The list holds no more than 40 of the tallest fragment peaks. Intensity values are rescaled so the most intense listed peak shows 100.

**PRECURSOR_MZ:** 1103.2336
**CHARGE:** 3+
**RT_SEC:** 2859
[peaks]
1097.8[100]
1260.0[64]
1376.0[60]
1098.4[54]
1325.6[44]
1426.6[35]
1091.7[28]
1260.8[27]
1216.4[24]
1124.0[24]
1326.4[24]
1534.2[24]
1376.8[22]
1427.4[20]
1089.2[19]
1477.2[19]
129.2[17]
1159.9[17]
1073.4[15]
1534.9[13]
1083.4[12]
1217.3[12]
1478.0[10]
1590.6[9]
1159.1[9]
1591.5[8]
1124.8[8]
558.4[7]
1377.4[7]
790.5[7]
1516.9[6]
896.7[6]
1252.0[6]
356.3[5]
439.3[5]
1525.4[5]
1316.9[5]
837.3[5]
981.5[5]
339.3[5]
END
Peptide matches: {"KLNTTTMSNATANSSIRPIFGGTVYHSPVSR": "90%"}
Modifications: none; Formula: C142H231N43O46S; Calculated monoisotopic mass: 3306.6779 Da; Bond coverage: 13 of 30; Protein: Protein regulator of cytokinesis 1 (PRC1, O43663)
Annotation: 339.3 [b3-NH3], 356.3 [b3], 558.4 [b5], 790.5 [b7], 837.3 [y15²⁺], 896.7 [b17²⁺], 1073.4 [y20²⁺], 1124.0 [y21²⁺], 1159.1 [y22²⁺], 1216.4 [y23²⁺], 1260.0 [y24²⁺], 1325.6 [y25²⁺], 1376.0 [y26²⁺], 1426.6 [y27²⁺], 1477.2 [y28²⁺], 1516.9 [y14], 1534.2 [y29²⁺], 1590.6 [y30²⁺]

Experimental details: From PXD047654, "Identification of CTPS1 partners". Sampled organism(s): Homo sapiens. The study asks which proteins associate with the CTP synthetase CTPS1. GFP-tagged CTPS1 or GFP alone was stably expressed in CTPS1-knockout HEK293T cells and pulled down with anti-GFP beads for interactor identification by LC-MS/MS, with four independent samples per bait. The sample: strain: HEK293T; material: cells; extract: GFP-Trap immunoprecipitate, on-bead tryptic digest. Proteins were digested with trypsin. Peptides were fragmented with HCD and the spectra were recorded on Orbitrap Fusion. The fragment scans are low resolution (about ±0.5 m/z).